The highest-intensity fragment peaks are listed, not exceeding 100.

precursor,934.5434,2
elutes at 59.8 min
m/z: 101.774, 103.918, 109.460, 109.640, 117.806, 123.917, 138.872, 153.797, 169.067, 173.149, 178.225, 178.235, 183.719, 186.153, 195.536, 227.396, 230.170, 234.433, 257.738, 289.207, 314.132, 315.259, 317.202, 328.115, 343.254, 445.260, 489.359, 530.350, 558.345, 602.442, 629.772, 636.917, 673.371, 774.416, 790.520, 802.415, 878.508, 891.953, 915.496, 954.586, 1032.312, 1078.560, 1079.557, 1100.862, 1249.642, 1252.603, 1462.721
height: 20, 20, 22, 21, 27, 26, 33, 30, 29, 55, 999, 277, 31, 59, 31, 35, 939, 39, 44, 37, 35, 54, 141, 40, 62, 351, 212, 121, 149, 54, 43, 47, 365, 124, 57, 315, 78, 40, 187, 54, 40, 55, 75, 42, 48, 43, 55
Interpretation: [+229.1629]-SQIDELYSTIK[+229.1629]I
Probability correct: 99%
Other possibilities: none found
Elemental formula: C79[13C]8H144N16[15N]2O26
Calculated monoisotopic mass: 1867.0708 Da
Error: +0.8 ppm
Share of listed intensity explained: 55%
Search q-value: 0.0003
Species: Rattus norvegicus
Residues the ladder does not order: S8-T9, K11-I12
Fragment ions:
ion	m/z
cleaved tag	230.170
a1	289.207
b1	317.202
b2	445.260
y2	489.359
a3	530.350
b3	558.345
y3	602.442
b4	673.371
a5	774.416
y5	790.520
b5	802.415
b6	915.496
b7	1078.560

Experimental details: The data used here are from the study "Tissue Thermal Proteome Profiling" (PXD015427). Sample organism: Rattus norvegicus. Enzyme used for proteolysis: trypsin. Data were collected with HCD fragmentation on Q Exactive.